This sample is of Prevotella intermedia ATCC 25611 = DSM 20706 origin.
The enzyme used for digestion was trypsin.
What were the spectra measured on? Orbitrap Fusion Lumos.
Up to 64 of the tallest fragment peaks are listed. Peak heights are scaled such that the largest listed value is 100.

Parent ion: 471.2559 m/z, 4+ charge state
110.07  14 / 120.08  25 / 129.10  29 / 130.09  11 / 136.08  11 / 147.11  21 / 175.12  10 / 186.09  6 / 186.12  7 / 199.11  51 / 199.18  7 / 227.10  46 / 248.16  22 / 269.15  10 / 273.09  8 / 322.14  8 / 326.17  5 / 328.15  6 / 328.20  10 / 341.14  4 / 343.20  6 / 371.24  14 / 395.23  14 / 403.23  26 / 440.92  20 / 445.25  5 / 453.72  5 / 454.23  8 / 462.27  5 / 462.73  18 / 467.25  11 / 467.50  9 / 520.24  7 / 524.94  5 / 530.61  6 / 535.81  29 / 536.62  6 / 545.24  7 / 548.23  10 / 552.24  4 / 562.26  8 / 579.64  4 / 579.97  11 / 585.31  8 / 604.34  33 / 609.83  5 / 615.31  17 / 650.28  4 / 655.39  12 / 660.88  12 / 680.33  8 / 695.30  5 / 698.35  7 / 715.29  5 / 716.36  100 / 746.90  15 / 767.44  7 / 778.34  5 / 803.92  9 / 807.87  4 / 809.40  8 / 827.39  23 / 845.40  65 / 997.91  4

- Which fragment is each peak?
  y1+ +R = 175.12 | y3+ +PV = 371.24 | y3++ = 186.12 | y7+ = 767.44 | y8++ +R = 462.27 | y9++ +F = 535.81 | y10++ +H = 604.34 | y10+++ = 403.23 | y11++ +I = 660.88 | y11+++ = 440.92 | y13++ +GD = 746.90 | y14++ +N = 803.92 | y15+++ +F = 585.31 | b5+ = 562.26 | b5-NH3+ = 545.24 | H immonium = 110.07 | F immonium = 120.08

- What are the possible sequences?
  KFNGDIHFRPGEIPVR
ID confidence: 99%

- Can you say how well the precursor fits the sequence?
  Compared with the calculated m/z (471.2575), the error amounts to -3.4 ppm.

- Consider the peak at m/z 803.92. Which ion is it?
  The peak at m/z 803.92 is assigned to y14++, which represents the last 14 residues (NGDIHFRPGEIPVR), charge 2+.